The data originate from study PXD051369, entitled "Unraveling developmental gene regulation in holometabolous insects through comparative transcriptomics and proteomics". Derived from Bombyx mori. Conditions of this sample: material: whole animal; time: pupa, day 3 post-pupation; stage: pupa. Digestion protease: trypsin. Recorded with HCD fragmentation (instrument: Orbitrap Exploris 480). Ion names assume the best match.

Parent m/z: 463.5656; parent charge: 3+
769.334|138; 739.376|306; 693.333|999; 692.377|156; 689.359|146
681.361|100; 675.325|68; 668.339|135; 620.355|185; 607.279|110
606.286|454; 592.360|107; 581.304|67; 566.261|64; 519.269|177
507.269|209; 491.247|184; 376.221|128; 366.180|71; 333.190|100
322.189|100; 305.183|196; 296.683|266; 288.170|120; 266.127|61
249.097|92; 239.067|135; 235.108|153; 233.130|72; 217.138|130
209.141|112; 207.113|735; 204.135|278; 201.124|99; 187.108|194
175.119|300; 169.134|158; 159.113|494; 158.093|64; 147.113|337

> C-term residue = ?
Lysine (K).

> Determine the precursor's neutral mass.
1387.675 Da = 3 × (m/z − 1.00728).

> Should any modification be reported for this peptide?
Negative.

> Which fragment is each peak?
- y1, 147.113
- y2, 204.135
- y3, 305.183
- y4, 376.221
- y5, 491.247
- y7, 769.334
- b3, 322.189
- b5, 507.269
- b6, 620.355
- y2-NH3, 187.108
- a6, 592.360

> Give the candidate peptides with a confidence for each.
ALHQGLYDDATGK (high)